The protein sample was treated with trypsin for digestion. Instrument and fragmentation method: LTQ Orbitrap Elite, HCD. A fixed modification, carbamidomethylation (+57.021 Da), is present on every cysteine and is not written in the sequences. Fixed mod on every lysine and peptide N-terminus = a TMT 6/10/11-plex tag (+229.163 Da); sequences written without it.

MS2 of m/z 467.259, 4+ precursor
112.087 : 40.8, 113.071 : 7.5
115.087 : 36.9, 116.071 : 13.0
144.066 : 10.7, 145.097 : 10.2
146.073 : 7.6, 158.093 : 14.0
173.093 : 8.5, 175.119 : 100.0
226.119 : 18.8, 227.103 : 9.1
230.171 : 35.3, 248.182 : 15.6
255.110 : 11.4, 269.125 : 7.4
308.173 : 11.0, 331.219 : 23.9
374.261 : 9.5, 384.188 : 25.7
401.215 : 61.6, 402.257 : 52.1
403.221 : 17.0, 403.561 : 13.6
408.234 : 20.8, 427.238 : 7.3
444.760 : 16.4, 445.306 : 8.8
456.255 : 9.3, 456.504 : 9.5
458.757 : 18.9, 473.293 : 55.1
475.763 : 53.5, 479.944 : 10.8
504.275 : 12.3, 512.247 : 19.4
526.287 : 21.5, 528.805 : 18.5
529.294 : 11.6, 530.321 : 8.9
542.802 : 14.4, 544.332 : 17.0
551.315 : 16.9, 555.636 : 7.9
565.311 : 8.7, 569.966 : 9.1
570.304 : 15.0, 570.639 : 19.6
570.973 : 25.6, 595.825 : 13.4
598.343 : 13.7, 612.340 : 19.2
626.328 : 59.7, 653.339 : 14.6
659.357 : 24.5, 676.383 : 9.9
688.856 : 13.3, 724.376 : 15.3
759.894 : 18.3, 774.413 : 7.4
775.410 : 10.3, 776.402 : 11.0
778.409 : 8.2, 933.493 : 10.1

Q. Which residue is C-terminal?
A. Arginine, written R.

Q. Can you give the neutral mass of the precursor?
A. The value is 1865.007 Da, the product of (m/z − 1.00728) and 4.

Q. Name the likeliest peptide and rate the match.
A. TAAADRTPARPQPER (prob. 0.99)

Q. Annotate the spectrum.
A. {"112.087": "immonium R-NH3", "158.093": "y1-NH3", "175.119": "y1", "226.119": "internal-PQ", "227.103": "internal-PE", "230.171": "whole tag", "331.219": "b1", "374.261": "a2", "384.188": "y3-NH3", "401.215": "y3", "402.257": "b2", "408.234": "b6++", "427.238": "y7++", "458.757": "b7++", "473.293": "b3", "475.763": "y8++", "512.247": "y4-NH3", "526.287": "y9++", "542.802": "b9++", "544.332": "b4", "595.825": "y10-NH3++", "612.340": "b10-NH3++", "626.328": "y5", "653.339": "y11-NH3++", "659.357": "b5", "688.856": "y12-NH3++", "724.376": "y13-NH3++", "759.894": "y14-NH3++", "933.493": "y8-NH3"}

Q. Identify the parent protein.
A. H1.10 linker histone (H1f10, A0A991ENW0), residues 192 to 206.

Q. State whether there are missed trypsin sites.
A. Yes, 1: after R6.

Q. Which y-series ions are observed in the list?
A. y1, y3, y5, y7, y8 and y9.